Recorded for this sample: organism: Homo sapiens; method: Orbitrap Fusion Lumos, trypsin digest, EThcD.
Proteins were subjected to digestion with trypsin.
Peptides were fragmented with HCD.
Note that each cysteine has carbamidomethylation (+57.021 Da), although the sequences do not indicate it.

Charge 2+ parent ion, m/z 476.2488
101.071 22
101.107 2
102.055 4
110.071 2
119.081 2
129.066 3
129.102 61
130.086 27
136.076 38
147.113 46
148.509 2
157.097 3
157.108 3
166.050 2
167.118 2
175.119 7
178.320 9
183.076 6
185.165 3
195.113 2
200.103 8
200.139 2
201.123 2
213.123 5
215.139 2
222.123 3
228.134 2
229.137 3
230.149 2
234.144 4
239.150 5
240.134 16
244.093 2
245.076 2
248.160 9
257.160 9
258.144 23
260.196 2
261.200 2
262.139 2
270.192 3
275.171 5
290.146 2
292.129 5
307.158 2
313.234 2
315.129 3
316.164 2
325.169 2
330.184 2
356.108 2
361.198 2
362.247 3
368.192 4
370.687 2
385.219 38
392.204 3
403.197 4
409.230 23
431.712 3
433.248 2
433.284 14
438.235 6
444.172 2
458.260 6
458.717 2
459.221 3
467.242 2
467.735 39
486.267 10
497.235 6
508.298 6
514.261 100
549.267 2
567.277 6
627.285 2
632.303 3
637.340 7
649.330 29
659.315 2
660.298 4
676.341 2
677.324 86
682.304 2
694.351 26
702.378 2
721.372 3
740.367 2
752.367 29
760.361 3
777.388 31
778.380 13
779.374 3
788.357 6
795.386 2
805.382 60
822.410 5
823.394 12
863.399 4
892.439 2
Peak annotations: {"147.113": "y1", "275.171": "y2", "438.235": "y3", "567.277": "y4", "682.304": "y5", "795.386": "y6", "270.192": "b2", "385.219": "b3", "514.261": "b4", "677.324": "b5", "805.382": "b6", "403.197": "b6++", "129.102": "y1-H2O", "130.086": "y1-NH3", "257.160": "y2-H2O", "258.144": "y2-NH3", "549.267": "y4-H2O", "368.192": "b3-NH3", "497.235": "b4-NH3", "659.315": "b5-H2O", "660.298": "b5-NH3", "788.357": "b6-NH3", "486.267": "a4", "649.330": "a5", "777.388": "a6", "467.242": "p-H2O++", "467.735": "p-NH3++", "245.076": "internal DE", "292.129": "internal YQ", "101.071": "immonium Q", "101.107": "immonium K", "102.055": "immonium E", "136.076": "immonium Y"}
Matches:
#1 RLDEYQK	0.99
PTMs: none; Calculated monoisotopic mass: 950.4821 Da; Error: +0.9 ppm; Explained intensity: 68%; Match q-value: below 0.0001; Precursor neutral mass: 950.483 Da; Order not shown by the fragments: none